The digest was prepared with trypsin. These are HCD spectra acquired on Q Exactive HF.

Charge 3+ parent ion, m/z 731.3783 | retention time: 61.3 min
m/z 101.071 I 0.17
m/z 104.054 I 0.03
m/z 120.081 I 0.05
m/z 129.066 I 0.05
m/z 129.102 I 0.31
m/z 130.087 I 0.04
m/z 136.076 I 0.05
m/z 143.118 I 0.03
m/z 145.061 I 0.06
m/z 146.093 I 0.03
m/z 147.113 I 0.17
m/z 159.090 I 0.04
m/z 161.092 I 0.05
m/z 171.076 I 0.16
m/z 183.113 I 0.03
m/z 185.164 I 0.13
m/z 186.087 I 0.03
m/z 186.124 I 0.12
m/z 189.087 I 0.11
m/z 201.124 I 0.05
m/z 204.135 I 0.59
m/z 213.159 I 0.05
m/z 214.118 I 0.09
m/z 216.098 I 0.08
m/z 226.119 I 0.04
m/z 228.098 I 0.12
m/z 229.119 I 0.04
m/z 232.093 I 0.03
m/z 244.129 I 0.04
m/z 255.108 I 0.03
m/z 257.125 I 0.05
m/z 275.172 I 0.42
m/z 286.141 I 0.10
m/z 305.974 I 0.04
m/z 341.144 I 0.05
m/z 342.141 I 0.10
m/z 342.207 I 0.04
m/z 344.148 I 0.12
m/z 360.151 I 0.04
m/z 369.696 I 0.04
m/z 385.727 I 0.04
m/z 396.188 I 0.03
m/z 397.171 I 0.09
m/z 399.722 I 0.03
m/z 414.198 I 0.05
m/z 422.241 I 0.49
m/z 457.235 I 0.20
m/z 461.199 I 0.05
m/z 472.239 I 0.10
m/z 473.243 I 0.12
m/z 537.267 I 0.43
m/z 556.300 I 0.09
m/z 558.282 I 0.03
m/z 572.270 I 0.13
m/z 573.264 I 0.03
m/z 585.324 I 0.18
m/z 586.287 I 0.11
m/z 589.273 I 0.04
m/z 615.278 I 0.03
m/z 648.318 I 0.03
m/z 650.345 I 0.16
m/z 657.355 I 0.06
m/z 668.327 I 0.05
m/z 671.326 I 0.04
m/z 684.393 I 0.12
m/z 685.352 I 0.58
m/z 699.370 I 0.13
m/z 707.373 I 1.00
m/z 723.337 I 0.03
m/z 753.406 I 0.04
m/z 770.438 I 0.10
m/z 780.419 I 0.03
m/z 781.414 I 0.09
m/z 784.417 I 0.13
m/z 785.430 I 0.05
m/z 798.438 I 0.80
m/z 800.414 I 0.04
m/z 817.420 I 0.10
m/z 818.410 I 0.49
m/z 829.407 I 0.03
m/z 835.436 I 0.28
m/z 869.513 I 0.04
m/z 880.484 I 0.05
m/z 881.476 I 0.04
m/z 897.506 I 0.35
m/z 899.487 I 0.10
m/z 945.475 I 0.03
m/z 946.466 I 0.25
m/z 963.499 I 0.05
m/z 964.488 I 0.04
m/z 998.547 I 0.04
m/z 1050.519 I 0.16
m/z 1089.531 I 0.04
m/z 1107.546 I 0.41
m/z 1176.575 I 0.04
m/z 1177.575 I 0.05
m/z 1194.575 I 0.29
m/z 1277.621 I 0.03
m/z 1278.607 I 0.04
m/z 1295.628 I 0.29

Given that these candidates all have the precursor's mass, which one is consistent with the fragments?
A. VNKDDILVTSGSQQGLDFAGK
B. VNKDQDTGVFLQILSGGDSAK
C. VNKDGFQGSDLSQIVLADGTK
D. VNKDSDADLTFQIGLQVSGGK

VNKDDILVTSGSQQGLDFAGK, listed as A. Number of matched b and y ions: 22 for A, 4 for B, 4 for C and 5 for D.

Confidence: almost certain
Fragment ions: 707.373 [y7]; 798.438 [b7]; 204.135 [y2]; 685.352 [b6]; 818.410 [y8-NH3]; 422.241 [y4]; 537.267 [y5]; 275.172 [y3]; 1107.546 [y11]; 897.506 [b8]; 129.102 [y1-H2O]; 1194.575 [y12]; 1295.628 [y13]; 835.436 [y8]; 946.466 [y9-NH3]; 457.235 [b4]; 147.113 [y1]; 101.071 [Q immonium]; 650.345 [y6]; 1050.519 [y10]; 171.076 [TS-H2O internal]; 572.270 [b5]; 185.164 [LV-CO internal]; 473.243 [y9-H2O^2+]; 344.148 [DDI internal]; 186.124 [a2]; 189.087 [TS internal]; 286.141 [GLD internal]; 472.239 [KDDI internal]; 770.438 [a7]; 817.420 [y8-H2O]; 781.414 [b7-NH3]; 214.118 [b2]; 216.098 [SQ internal]; 145.061 [SG internal]; 657.355 [a6]; 161.092 [TS-CO internal]; 963.499 [y9]; 257.125 [QQ internal]; 414.198 [QGLD internal]; 668.327 [b6-NH3]; 129.066 [AG internal]; 120.081 [F immonium]; 201.124 [VT internal]; 880.484 [b8-NH3]; 213.159 [LV internal]; 1177.575 [y12-H2O isotope]; 360.151 [SGSQ internal]; 130.087 [y1-NH3]; 229.119 [DI internal]; 1176.575 [y12-H2O]; 244.129 [KD internal]; 1089.531 [y11-H2O]; 1278.607 [y13-NH3]; 589.273 [y12-NH3^2+]; 869.513 [a8]; 998.547 [b9]; 945.475 [y9-H2O]; 1277.621 [y13-H2O]; 183.113 [VT-H2O internal]; 780.419 [b7-H2O]; 186.087 [QG internal]; 232.093 [SGS internal]; 648.318 [y13^2+]; 399.722 [b7^2+]